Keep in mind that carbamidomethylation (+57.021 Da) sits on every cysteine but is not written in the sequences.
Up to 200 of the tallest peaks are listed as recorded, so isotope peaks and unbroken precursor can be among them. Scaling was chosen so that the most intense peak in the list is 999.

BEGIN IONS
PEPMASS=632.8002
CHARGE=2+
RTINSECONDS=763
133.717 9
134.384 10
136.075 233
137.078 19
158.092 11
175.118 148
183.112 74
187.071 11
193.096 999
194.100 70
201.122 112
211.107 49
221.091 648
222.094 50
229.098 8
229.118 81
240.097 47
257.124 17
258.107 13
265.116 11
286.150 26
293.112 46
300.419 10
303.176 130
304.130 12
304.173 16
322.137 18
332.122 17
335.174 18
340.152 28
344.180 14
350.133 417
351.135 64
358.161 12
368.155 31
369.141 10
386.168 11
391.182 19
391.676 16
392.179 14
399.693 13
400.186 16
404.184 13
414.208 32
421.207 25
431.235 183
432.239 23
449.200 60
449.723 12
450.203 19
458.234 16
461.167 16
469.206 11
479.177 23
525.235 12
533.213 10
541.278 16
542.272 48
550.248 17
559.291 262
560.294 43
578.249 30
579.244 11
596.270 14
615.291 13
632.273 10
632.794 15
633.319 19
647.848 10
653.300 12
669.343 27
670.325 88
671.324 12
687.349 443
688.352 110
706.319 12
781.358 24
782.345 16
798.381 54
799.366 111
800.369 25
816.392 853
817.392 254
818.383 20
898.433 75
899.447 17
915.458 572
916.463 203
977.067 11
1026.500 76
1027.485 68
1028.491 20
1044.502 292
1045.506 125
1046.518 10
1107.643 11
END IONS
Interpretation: GYEVEQQQQR
Match probability: 99%
Could also be: none
PTMs: none; Molecular formula: C52H81N17O20; Monoisotopic mass: 1263.5844 Da; Explained intensity: 91%; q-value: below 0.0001; Taxon: Caenorhabditis elegans; Observed mass: 1263.586 Da; Residues whose order the peaks leave open: G1-Y2
Fragment matches: 175.12 y1, 303.18 y2, 431.24 y3, 559.29 y4, 687.35 y5, 344.18 y5++, 816.39 y6, 915.46 y7, 458.23 y7++, 1044.50 y8, 221.09 b2, 350.13 b3, 449.20 b4, 578.25 b5, 158.09 y1-NH3, 286.15 y2-NH3, 414.21 y3-NH3, 541.28 y4-H2O, 670.33 y5-NH3, 798.38 y6-H2O, 799.37 y6-NH3, 399.69 y6-H2O++, 400.19 y6-NH3++, 898.43 y7-NH3, 449.72 y7-NH3++, 1026.50 y8-H2O, 332.12 b3-H2O, 193.10 a2, 322.14 a3, 421.21 a4, 550.25 a5, 632.79 p++, 201.12 internal-EV-CO, 211.11 internal-EV-H2O, 229.12 internal-EV, 240.10 internal-EQ-H2O, 257.12 internal-QQ, 258.11 internal-EQ, 265.12 internal-YE-CO, 293.11 internal-YE, 358.16 internal-EVE, 368.16 internal-EQQ-H2O, 386.17 internal-EQQ, 392.18 internal-YEV, 136.08 immonium Y, 137.08 immonium Y 13C, 194.10 a2 13C, 222.09 b2 13C, 351.14 b3 13C, 432.24 y3 13C, 450.20 b4 13C, 560.29 y4 13C, 671.32 y5-NH3 13C, 688.35 y5 13C, 800.37 y6-NH3 13C, 817.39 y6 13C, 916.46 y7 13C, 1045.51 y8 13C, 1046.52 y8 13C2

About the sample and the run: Biological source: Caenorhabditis elegans. The sample: material: embryos; treatment: heat stress (26 °C); extract: GFP-Trap immunoprecipitation. Digestion protease: trypsin. Instrument = Orbitrap Exploris 480; fragmentation = HCD.